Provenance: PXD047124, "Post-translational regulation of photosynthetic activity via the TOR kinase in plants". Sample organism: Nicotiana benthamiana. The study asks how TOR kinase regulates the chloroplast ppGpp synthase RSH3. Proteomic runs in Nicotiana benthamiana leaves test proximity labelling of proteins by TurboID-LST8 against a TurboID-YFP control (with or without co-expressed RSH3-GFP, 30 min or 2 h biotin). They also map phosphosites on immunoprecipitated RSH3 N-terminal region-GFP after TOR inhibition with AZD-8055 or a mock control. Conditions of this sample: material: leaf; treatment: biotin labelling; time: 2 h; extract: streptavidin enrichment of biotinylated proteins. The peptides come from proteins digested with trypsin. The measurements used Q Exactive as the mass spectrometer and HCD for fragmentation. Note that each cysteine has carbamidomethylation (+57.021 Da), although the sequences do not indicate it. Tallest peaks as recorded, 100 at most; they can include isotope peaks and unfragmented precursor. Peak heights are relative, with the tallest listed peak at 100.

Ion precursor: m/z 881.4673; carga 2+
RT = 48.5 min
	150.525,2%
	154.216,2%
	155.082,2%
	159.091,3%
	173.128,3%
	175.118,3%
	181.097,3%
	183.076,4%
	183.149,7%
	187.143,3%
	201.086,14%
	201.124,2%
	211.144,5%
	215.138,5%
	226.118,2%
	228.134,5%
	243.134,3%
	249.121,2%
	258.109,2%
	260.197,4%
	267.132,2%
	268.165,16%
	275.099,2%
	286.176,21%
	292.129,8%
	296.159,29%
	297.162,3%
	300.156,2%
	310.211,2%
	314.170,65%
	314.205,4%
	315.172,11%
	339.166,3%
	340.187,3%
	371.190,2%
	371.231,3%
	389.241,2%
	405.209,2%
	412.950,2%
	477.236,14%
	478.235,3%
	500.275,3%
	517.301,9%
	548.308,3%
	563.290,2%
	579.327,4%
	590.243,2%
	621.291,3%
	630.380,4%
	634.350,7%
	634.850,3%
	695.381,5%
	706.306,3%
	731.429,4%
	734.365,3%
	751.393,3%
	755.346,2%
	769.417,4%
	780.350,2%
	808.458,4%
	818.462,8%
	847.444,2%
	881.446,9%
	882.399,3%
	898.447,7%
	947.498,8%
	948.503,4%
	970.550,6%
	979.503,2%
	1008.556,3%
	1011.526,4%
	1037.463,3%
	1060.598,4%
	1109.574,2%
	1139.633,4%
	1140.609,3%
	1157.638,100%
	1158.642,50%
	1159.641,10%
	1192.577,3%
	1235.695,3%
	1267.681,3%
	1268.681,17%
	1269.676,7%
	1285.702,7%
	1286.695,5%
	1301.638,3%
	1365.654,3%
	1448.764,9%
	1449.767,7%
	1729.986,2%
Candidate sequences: {"[Acetyl]-GTLYQPLESTIQELK": "99%"}
Elemental formula: C79H128N18O27 | Theoretical neutral mass: 1760.9196 Da | Mass error: +0.2 ppm | Explained intensity: 76% | Bond coverage: 12 of 14 | Measured neutral mass: 1760.920 Da | Stretches of unproven order: G1-T2, L14-K15
Explained peaks: y2 = 260.197; y3 = 389.241; y4 = 517.301; y5 = 630.380; y6 = 731.429; y7 = 818.462; y8 = 947.498; y9 = 1060.598; y10 = 1157.638; y10++ = 579.327; y11 = 1285.702; y12 = 1448.764; b2 = 201.086; b3 = 314.170; b4 = 477.236; y3-H2O = 371.231; y4-NH3 = 500.275; y10-H2O = 1139.633; y10-NH3 = 1140.609; y11-H2O = 1267.681; y11-NH3 = 1268.681; y11-H2O++ = 634.350; b2-H2O = 183.076; b3-H2O = 296.159; a3 = 286.176; internal PL-CO = 183.149; internal TL-CO = 187.143; internal PL = 211.144; internal TL = 215.138; internal QP = 226.118; internal LE = 243.134; internal QE = 258.109; internal YQ = 292.129; internal PLE = 340.187; internal IQE = 371.190; b3-H2O iso1 = 297.162; b3 iso1 = 315.172; b4 iso1 = 478.235; y11-H2O++ iso1 = 634.850; y8 iso1 = 948.503; y10 iso1 = 1158.642; y10 iso2 = 1159.641; y11-NH3 iso1 = 1269.676; y11 iso1 = 1286.695; y12 iso1 = 1449.767